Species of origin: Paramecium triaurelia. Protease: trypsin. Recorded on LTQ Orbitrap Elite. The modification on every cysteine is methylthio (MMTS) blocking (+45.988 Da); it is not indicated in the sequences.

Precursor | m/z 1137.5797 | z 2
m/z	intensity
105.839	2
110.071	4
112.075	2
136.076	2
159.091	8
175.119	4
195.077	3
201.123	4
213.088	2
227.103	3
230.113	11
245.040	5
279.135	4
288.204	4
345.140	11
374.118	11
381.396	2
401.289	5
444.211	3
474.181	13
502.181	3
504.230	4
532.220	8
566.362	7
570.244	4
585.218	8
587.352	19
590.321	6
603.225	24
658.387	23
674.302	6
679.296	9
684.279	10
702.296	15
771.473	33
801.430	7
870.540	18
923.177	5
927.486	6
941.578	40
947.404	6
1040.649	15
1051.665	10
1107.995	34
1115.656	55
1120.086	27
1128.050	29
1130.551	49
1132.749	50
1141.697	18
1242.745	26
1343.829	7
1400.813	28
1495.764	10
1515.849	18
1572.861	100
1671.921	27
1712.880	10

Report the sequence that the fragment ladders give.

From precursor m/z 1137.5797 and charge 2+, the neutral mass comes to 2273.145 Da.

y ions, from the C-terminus, starting at water plus a proton (19.018):
y1 175.119: +156.101 = R
y2 288.204: +113.085 = L/I
y3 401.289: +113.085 = L/I
y 587.352: +186.063 = maybe W, or A + D, or E + G; order not shown
y 658.387: +71.035 = A
y 771.473: +113.086 = L/I
y 870.540: +99.067 = V
y 941.578: +71.038 = A
y 1040.649: +99.071 = V
y 1141.697: +101.048 = T
y 1242.745: +101.048 = T
y 1400.813: +158.068 = maybe A + S, or G + T; order not shown
y 1515.849: +115.036 = D
y 1572.861: +57.012 = G
y 1671.921: +99.060 = V
Spacing between the final y ion and MH+: 602.23 = residues not identified by this step

b ladder, starting at 1.007 for a proton, read from the N-terminus:
b2 230.113: +229.106 = maybe Q + T; order not shown
b3 345.140: +115.027 = D
b4 474.181: +129.041 = E
b5 603.225: +129.044 = E
b6 702.296: +99.071 = V

Together the steps give <gap 229.106>DEEVGD<gap 158.068>TTVAVLA<gap 186.063>LLR, with each open stretch written as its mass. L stands for leucine or isoleucine, which have the same mass.

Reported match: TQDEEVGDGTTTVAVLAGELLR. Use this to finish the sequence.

Gap 229.106 -> TQ (229.106)
Gap 158.068 -> GT (158.069)
Gap 186.063 -> GE (186.064)
Peptide mass: 2273.139 Da (calculated).

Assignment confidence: firm
Ion assignments:
175.12  y1
201.12  internal TV
213.09  b2-NH3
230.11  b2
288.20  y2
345.14  b3
374.12  internal DEE
401.29  y3
474.18  b4
502.18  internal QDEE
585.22  b5-H2O
587.35  y5
603.23  b5
658.39  y6
674.30  a6
684.28  b6-H2O
702.30  b6
771.47  y7
870.54  y8
941.58  y9
1040.65  y10
1141.70  y11
1242.75  y12
1400.81  y14
1515.85  y15
1572.86  y16
1671.92  y17